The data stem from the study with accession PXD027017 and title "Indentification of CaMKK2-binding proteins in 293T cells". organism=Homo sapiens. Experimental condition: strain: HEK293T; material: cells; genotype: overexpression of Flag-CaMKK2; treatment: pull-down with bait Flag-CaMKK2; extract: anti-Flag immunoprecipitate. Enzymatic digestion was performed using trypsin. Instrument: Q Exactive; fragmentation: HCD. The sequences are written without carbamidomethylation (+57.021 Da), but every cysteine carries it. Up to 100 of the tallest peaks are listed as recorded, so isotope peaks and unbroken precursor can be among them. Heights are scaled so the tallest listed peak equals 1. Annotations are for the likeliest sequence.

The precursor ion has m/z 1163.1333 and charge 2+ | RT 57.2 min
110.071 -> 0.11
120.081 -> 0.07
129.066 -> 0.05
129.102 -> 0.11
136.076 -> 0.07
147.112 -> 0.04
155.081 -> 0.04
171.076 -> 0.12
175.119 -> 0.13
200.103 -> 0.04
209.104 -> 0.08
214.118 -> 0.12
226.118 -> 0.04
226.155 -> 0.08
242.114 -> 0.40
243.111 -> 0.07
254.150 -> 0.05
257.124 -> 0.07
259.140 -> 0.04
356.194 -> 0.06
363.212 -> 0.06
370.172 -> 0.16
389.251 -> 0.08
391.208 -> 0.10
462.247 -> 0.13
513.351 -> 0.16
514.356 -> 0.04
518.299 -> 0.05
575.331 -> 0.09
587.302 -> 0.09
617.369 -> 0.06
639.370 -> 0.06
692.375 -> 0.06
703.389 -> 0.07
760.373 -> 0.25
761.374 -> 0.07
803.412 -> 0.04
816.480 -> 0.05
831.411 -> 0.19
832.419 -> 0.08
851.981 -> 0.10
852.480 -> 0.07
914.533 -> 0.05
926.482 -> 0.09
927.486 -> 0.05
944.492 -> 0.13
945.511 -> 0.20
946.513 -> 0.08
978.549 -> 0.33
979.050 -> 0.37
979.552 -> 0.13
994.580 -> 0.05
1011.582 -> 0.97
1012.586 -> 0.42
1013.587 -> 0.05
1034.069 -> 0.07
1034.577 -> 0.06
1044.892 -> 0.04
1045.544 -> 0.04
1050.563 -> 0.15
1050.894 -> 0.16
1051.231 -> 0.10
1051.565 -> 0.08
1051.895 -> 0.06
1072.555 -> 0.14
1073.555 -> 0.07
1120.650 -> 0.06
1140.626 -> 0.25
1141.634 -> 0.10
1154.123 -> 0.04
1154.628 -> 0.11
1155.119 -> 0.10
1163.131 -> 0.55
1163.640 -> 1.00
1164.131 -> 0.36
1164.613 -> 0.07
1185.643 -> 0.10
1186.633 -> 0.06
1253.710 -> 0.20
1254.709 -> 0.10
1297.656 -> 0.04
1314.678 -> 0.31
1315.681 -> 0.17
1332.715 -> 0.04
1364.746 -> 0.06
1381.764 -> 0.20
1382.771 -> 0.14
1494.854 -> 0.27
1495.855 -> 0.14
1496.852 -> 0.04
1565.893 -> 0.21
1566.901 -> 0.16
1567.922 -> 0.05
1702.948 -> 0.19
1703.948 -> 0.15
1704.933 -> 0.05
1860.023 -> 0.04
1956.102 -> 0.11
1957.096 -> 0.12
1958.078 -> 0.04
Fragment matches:
mz,ion
110.07,immonium H
129.07,int GA
155.08,int PG
171.08,b2
175.12,y1
200.10,int AQ
209.10,int HA
214.12,a3
226.12,int QP
242.11,b3
254.15,int PGV
257.12,int GAQ
370.17,b4
389.25,y3
391.21,int PGVH
462.25,int PGVHA
518.30,y4
575.33,int PGVHAL
617.37,y5
760.37,b8
761.37,b8 13C
803.41,a9
831.41,b9
832.42,b9 13C
851.98,y15++
852.48,y15++ 13C
914.53,y8
926.48,b10-H2O
927.49,b10-H2O 13C
944.49,b10
978.55,y18++
979.05,y18++ 13C
979.55,y18++ 13C2
1011.58,y9
1012.59,y9 13C
1013.59,y9 13C2
1034.07,y19-NH3++
1034.58,y19-NH3++ 13C
1072.56,b11
1073.56,b11 13C
1140.63,y10
1141.63,y10 13C
1154.12,prec-H2O++
1154.63,prec-NH3++
1163.13,prec++
1163.64,prec++ 13C
1185.64,b12
1253.71,y11
1254.71,y11 13C
1297.66,b13-NH3
1314.68,b13
1315.68,b13 13C
1364.75,y12-NH3
1381.76,y12
1382.77,y12 13C
1494.85,y13
1495.86,y13 13C
1496.85,y13 13C2
1565.89,y14
1566.90,y14 13C
1702.95,y15
1703.95,y15 13C
1956.10,y18
1957.10,y18 13C
Leading candidate: [Acetyl]-AGAQPGVHALQLEPPTVVETLR
Assignment confidence: 0.99
Mods: acetylation on the N-terminus | Molecular formula: C103H169N29O32 | Matched intensity: 78% | Cleavages seen: 15 of 21